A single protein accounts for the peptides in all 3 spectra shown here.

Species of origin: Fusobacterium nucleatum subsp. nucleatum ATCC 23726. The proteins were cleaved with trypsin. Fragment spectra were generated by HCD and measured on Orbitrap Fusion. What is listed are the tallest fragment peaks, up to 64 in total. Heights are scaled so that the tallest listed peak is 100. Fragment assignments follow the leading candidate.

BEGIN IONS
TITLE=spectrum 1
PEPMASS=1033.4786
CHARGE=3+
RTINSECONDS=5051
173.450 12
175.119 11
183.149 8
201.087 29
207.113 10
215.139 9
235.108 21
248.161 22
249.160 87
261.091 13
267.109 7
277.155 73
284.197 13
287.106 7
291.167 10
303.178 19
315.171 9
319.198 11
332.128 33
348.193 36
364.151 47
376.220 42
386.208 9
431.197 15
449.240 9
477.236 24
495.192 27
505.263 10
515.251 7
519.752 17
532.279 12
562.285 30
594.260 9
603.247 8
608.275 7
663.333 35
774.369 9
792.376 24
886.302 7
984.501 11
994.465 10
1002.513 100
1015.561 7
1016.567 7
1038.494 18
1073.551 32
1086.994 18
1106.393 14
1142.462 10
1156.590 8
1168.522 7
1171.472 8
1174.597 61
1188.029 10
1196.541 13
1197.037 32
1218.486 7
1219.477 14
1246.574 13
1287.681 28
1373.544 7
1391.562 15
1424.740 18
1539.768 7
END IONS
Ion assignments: 248.161 (y2), 319.198 (y3), 376.220 (y4), 505.263 (y5), 562.285 (y6), 663.333 (y7), 792.376 (y8), 1002.513 (y10), 1073.551 (y11), 1174.597 (y12), 1287.681 (y13), 1424.740 (y14), 1196.541 (y23++), 277.155 (b2), 348.193 (b3), 477.236 (b4), 608.275 (b5), 774.369 (y8-H2O), 984.501 (y10-H2O), 1156.590 (y12-H2O), 1188.029 (y23-NH3++), 249.160 (a2), 449.240 (a4), 201.087 (int(AE)), 207.113 (int(YA-CO)), 215.139 (int(IT)), 235.108 (int(YA)), 261.091 (int(EM)), 332.128 (int(AEM)), 364.151 (int(YAE)), 431.197 (int(AEMV)), 495.192 (int(YAEM)), 1197.037 (y23++ isotope)
Shortlist:
1) IYAEMVGYGETC[Carbamidomethyl]DANHITAPIETGEGATK	very high

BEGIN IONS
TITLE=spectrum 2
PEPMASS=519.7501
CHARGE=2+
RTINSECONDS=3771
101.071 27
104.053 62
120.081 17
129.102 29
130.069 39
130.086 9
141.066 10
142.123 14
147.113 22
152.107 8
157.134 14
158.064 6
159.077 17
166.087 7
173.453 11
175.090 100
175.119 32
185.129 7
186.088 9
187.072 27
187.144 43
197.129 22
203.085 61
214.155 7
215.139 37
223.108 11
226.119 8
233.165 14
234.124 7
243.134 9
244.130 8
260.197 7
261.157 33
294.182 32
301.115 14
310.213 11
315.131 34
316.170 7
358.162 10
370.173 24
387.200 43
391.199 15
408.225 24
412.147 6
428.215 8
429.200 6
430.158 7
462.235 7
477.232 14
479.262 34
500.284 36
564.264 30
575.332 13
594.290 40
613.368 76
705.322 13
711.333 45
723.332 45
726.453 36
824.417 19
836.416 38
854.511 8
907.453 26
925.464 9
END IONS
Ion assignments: 147.113 (y1), 294.182 (y2), 408.225 (y3), 479.262 (y4), 594.290 (y5), 723.332 (y6), 836.416 (y7), 907.453 (y8), 203.085 (b2), 316.170 (b3), 129.102 (y1-H2O), 130.086 (y1-NH3), 391.199 (y3-NH3), 462.235 (y4-NH3), 705.322 (y6-H2O), 175.090 (a2), 301.115 (int(DAN)), 358.162 (int(LED)), 429.200 (int(ALED)), 430.158 (int(EDAN)), 104.053 (imm. M), 120.081 (imm. F)
Shortlist:
1) MALEDANFK	very high

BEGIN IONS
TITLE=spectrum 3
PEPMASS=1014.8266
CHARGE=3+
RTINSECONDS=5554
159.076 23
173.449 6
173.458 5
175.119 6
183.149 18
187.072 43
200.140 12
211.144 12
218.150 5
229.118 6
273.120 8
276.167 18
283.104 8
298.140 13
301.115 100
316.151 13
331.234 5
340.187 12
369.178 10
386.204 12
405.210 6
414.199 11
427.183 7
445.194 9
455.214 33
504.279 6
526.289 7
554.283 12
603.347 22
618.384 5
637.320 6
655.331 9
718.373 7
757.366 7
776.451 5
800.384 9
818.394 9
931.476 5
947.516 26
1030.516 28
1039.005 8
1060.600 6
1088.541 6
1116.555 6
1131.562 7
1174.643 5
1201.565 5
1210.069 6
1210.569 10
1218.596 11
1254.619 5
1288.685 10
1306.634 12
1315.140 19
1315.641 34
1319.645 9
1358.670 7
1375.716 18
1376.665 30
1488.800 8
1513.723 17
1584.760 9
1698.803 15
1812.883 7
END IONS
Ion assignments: 175.119 (y1), 276.167 (y2), 405.210 (y3), 504.279 (y4), 603.347 (y5), 718.373 (y6), 1030.516 (y9), 1131.562 (y10), 1218.596 (y11), 1319.645 (y12), 1376.665 (y13), 1513.723 (y14), 757.366 (y14++), 1584.760 (y15), 1698.803 (y16), 1210.069 (y22++), 1315.140 (y24++), 187.072 (b2), 301.115 (b3), 414.199 (b4), 1201.565 (y11-NH3), 1306.634 (y24-NH3++), 283.104 (b3-H2O), 159.076 (a2), 273.120 (a3), 386.204 (a4), 183.149 (int(IP-CO)), 211.144 (int(IP)), 229.118 (int(VE)), 298.140 (int(DVT-H2O)), 316.151 (int(DVT)), 340.187 (int(PLE)), 445.194 (int(EDVT)), 455.214 (int(PLED)), 554.283 (int(PLEDV)), 655.331 (int(PLEDVT)), 1210.569 (y22++ isotope), 1315.641 (y24++ isotope)
Shortlist:
1) DANIPLEDVTYINAHGTSTPTNDVVETR	very high

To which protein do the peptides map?
3-oxoacyl-[acyl-carrier-protein] synthase 2 (fabF, D5RC74).

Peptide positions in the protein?
MALEDANFK (83-91), IYAEMVGYGETCDANHITAPIETGEGATK (253-281), DANIPLEDVTYINAHGTSTPTNDVVETR (289-316).

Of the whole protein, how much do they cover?
Sequence coverage is 16% (66 of 413 residues).